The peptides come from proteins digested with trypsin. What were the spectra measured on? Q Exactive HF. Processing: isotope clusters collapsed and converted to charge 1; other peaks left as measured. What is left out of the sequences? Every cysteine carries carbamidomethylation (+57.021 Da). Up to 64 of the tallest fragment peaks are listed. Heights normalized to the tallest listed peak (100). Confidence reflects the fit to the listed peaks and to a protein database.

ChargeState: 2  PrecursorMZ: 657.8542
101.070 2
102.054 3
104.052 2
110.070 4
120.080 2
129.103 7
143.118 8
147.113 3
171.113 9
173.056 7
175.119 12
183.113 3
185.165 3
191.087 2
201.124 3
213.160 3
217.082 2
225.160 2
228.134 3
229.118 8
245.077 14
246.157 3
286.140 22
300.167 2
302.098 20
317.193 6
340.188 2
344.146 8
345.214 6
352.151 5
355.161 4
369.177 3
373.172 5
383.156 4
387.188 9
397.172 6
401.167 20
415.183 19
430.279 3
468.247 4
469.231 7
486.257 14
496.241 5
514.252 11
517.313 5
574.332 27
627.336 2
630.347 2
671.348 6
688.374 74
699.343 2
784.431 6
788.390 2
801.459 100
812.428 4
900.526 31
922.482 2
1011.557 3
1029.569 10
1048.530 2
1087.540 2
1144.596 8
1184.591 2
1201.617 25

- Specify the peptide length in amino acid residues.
  Its length is 13 residues.

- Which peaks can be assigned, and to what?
  y1+ +R (175.119); y2+ +A (246.157); y3+ +A (317.193); y4+ +I (430.279); y5+ +S (517.313); y6+ +G (574.332); y7+ +N (688.374); y8+ +I (801.459); y9+ +V (900.526); y10+ +E (1029.569); y11+ +D (1144.596); y12+ +G (1201.617); b2+ +IG (171.113); b3+ +D (286.140); b4+ +E (415.183); b5+ +V (514.252); b6+ +I (627.336); y3-NH3+ (300.167); y7-NH3+ (671.348); y8-NH3+ (784.431); y10-H2O+ (1011.557); y12-NH3+ (1184.591); b4-H2O+ (397.172); b5-H2O+ (496.241); a2+ (143.118); a4+ (387.188); a5+ (486.257); internal GD (173.056); internal SI-H2O (183.113); internal VI-CO (185.165); internal SI (201.124); internal VI (213.160); internal DE-CO (217.082); internal IN (228.134); internal EV (229.118); internal DE (245.077); internal GDE (302.098); internal DEV (344.146); internal GDEV (401.167); E immonium (102.054)

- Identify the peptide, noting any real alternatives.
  {"IGDEVINGSIAAR": "almost certain"}

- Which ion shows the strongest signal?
  Peak at m/z 801.459, assigned y8+: the last 8 residues (INGSIAAR), charge 1+.

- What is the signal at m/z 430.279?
  m/z 430.279 represents y4+, namely the last 4 residues (IAAR), charge 1+.